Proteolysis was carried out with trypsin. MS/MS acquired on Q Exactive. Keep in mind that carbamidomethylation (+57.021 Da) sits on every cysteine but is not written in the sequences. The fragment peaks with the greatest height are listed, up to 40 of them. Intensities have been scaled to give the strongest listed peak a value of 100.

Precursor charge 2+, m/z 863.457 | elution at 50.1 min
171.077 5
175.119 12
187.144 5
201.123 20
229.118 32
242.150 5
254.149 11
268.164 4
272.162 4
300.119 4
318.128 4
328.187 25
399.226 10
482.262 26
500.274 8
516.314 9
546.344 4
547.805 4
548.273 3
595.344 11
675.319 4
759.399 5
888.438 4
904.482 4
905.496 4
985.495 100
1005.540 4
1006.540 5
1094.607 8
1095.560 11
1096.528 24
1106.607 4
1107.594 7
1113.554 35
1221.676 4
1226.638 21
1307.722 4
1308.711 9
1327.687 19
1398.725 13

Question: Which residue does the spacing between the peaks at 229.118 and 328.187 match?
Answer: It works out to 99.069, which fits valine (V) (residue mass 99.068).

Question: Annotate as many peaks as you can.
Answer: y1 (175.12), a2 (201.12), b2 (229.12), int(IQ) (242.15), int(VAT-H2O) (254.15), int(VAT) (272.16), b3 (328.19), b4 (399.23), b5-H2O (482.26), b5 (500.27), y4 (516.31), y9-H2O++ (548.27), b6-H2O (595.34), y6 (759.40), y7 (888.44), y8 (985.50), b10 (1095.56), y9-NH3 (1096.53), y9 (1113.55), y10 (1226.64), y11 (1327.69), y12 (1398.73)

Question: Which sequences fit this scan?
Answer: DIVATIQPEQDEIVR, probability 99%